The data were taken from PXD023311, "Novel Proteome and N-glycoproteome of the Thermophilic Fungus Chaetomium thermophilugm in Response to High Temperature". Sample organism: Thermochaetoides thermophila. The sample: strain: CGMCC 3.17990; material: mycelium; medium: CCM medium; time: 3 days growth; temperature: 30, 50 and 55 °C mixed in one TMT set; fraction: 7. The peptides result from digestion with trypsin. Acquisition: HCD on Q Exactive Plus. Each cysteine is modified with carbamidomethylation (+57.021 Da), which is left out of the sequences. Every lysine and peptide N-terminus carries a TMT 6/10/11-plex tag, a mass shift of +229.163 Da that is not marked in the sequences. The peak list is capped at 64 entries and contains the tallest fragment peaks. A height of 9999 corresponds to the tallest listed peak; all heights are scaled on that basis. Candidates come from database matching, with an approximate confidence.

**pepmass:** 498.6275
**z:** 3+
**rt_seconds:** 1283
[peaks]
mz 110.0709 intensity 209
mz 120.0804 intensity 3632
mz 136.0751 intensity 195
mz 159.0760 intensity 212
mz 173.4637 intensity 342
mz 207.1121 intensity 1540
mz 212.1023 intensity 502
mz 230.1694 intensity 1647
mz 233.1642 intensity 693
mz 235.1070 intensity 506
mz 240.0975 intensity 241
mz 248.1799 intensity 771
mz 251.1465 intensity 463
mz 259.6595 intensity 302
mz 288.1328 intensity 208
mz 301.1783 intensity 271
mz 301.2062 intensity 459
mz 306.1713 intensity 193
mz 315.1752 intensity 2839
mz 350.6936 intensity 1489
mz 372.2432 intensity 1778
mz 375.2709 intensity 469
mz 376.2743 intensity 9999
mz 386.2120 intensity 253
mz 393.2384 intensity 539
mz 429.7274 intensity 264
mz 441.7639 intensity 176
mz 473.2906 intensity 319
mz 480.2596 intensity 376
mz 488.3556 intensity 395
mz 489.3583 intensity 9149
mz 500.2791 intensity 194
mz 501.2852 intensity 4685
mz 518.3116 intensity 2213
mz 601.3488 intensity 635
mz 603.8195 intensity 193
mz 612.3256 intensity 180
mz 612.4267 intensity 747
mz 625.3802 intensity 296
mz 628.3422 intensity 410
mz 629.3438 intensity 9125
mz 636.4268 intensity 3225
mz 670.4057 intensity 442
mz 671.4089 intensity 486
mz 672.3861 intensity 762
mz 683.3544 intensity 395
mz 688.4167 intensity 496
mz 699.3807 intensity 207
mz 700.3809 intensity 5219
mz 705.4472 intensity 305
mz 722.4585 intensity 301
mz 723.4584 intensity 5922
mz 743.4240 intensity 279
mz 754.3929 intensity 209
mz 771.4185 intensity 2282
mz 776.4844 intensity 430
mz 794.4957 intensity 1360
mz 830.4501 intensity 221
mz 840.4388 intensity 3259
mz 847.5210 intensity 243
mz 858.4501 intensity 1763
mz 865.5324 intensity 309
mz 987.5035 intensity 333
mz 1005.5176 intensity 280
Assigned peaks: 120.0804: immonium F, 159.0760: internal AS, 207.1121: internal SF-CO, 230.1694: tag ion, 235.1070: internal SF, 301.2062: b1, 372.2432: b2, 376.2743: y1, 473.2906: a3, 489.3583: y2, 501.2852: b3, 601.3488: a4, 629.3438: b4, 636.4268: y3, 672.3861: a5, 683.3544: b5-NH3, 700.3809: b5, 705.4472: y4-H2O, 723.4584: y4, 743.4240: a6, 754.3929: b6-NH3, 771.4185: b6, 776.4844: y5-H2O, 794.4957: y5, 830.4501: a7, 840.4388: b7-H2O, 847.5210: y6-H2O, 858.4501: b7, 865.5324: y6, 987.5035: b8-H2O, 1005.5176: b8
Candidate: AAEQAASFIK, probability 99%
Monoisotopic mass: 1492.8655 Da; Matched intensity: 80%; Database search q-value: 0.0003; Protein match: Spermatogenesis-associated protein 20-like TRX domain-containing protein (CTHT_0010970, G0S0R5); Location: 557-566; Order taken from the database: none